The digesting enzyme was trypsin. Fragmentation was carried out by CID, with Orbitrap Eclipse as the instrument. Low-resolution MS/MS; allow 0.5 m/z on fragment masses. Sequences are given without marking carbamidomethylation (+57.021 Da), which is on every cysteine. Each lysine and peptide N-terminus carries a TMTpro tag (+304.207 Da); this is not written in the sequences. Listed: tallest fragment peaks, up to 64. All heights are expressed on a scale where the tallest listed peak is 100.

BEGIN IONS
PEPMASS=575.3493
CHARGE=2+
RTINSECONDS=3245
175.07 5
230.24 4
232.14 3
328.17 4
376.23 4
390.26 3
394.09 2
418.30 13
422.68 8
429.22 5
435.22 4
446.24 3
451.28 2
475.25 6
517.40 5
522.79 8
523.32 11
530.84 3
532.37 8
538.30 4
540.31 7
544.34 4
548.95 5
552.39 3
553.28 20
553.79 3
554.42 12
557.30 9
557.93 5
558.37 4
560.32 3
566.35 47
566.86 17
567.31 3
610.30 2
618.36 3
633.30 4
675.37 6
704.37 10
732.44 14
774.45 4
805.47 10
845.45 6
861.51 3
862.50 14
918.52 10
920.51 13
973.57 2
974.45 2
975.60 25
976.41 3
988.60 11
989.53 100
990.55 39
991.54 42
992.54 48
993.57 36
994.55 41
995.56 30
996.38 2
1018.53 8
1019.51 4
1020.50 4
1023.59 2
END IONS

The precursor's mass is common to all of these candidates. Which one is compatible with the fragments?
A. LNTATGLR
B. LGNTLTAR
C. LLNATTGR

A

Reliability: near certain, 99%
Marked peaks:
ion	m/z
y1	175.07
y3-17	328.17
a1	390.26
b1	418.30
y4-17	429.22
y4	446.24
y5	517.40
b2	532.37
precursor-18(2+)	566.35
y6	618.36
b3	633.30
b4	704.37
y7	732.44
b5	805.47
b6-17	845.45
b6	862.50
b7	975.60
b7 13C	976.41